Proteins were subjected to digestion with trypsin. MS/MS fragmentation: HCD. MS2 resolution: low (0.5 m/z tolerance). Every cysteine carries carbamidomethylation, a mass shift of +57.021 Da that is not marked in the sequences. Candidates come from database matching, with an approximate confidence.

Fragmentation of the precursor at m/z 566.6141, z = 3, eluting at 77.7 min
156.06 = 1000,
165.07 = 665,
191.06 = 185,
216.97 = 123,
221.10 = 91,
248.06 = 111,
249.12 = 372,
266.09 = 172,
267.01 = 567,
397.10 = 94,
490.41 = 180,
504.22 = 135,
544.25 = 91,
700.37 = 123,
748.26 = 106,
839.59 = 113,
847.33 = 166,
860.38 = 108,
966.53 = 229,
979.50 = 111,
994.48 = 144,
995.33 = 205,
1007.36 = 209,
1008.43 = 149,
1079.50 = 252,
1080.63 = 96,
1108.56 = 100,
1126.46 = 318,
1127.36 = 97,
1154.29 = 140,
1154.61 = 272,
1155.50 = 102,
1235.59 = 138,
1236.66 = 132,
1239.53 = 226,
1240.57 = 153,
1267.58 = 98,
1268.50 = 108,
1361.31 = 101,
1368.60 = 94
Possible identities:
#1 FCADRPFLFFIQH - 50%
Observed mass: 1696.820 Da
Annotation: 156.06 (y1); 397.10 (y3); 544.25 (y4); 1007.36 (b8); 504.22 (b8++); 1154.61 (b9); 266.09 (y2-H2O); 267.01 (y2-NH3); 1008.43 (b8 isotope); 1155.50 (b9 isotope)